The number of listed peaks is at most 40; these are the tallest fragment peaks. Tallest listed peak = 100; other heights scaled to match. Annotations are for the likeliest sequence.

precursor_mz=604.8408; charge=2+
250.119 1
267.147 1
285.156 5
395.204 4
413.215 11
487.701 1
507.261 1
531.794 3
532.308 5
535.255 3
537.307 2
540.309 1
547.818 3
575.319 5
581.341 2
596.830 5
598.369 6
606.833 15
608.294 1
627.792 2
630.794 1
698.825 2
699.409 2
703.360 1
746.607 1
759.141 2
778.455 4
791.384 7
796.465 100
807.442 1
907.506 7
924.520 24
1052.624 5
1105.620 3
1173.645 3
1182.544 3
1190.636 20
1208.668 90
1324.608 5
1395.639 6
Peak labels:
ion	m/z
b2-H2O	267.147
b2	285.156
b3-H2O	395.204
b3	413.215
y5-NH3	581.341
y5	598.369
y6	699.409
y7-H2O	778.455
y7	796.465
b7	807.442
y8-NH3	907.506
y8	924.520
y9	1052.624
precursor	1208.668
Leading candidate: (+42.01)-NKQPTPVNIR, moderate
Measured neutral mass: 1207.667 Da

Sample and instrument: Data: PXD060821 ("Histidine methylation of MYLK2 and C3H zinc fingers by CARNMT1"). Species listed for the study: Caenorhabditis elegans and Homo sapiens. Recorded for this sample: strain: Flp-In T-REx 293 (HEK293-derived). Digestion was done with trypsin. Spectrometer: timsTOF Pro.